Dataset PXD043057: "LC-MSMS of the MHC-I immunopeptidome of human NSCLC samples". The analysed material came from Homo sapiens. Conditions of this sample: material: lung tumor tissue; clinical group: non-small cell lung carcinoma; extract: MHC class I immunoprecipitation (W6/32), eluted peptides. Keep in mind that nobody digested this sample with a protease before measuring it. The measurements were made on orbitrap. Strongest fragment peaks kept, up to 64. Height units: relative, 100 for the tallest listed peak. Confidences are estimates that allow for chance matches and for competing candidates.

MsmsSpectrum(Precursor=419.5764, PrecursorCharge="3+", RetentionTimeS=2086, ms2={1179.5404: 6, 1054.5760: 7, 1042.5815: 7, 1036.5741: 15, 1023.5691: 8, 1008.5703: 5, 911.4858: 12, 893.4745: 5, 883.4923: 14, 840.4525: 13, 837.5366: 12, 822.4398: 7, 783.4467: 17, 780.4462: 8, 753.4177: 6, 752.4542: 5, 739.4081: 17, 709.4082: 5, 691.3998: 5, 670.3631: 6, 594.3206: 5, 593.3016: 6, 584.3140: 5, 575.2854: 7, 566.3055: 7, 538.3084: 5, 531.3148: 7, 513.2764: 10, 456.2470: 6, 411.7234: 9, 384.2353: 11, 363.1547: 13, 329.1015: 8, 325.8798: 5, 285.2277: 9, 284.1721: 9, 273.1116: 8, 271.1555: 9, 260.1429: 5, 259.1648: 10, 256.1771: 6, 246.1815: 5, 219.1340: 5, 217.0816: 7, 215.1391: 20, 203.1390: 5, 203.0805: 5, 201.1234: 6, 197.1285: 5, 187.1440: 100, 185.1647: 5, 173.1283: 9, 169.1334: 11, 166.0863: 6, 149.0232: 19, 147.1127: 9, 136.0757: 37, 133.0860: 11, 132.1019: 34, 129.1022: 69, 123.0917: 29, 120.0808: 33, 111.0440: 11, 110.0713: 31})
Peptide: TLMKLRHSSAL
Assignment confidence: 99%
Other candidates: nothing close
Formula: C54H97N17O15S
Intensity explained: 32%
Backbone bonds with an ion: 5 of 10
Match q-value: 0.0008
Source protein: N-acetyl-D-glucosamine kinase (NAGK, Q9UJ70)
Species: Homo sapiens
Residues the ladder does not order: T1-L2, M3-K4, R6-S9
Fragment assignments: [(110.07, "imm. H"), (132.10, "y1+"), (187.14, "a2+"), (197.13, "b2-H2O+"), (203.14, "y2+"), (215.14, "b2+"), (513.28, "y9-NH3++"), (670.36, "y6+"), (783.45, "y7+"), (1036.57, "b9-H2O+"), (1042.58, "y9+"), (1054.58, "b9+")]